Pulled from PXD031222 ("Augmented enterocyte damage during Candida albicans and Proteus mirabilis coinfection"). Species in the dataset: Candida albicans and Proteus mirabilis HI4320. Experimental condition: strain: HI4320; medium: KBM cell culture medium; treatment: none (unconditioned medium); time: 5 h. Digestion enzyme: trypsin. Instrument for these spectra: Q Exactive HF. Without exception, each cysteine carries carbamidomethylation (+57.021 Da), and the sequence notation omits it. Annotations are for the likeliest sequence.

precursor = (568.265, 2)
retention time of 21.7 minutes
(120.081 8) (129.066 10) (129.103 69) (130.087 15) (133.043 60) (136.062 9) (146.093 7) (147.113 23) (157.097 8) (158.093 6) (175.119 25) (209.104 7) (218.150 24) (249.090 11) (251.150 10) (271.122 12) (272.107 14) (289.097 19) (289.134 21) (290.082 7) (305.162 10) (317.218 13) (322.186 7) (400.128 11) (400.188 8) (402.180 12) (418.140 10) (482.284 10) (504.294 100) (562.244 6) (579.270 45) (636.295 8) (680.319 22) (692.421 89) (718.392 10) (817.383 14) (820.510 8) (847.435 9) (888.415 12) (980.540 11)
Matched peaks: 147.113 -> y1 +K, 218.150 -> y2 +A, 317.218 -> y3 +V, 718.392 -> y6 +CQI, 847.435 -> y7 +E, 129.066 -> b2 +AG, 289.097 -> b3 +C, 418.140 -> b4 +E, 129.103 -> y1-H2O, 130.087 -> y1-NH3, 400.128 -> b4-H2O, 133.043 -> imm C(cam)
Putative IDs: {"AGCECQIVAK": "very strong"}
Mods: only the fixed ones
Specificity: one end was not made by the enzyme
Residues the ladder does not order: A1-G2, C5-I7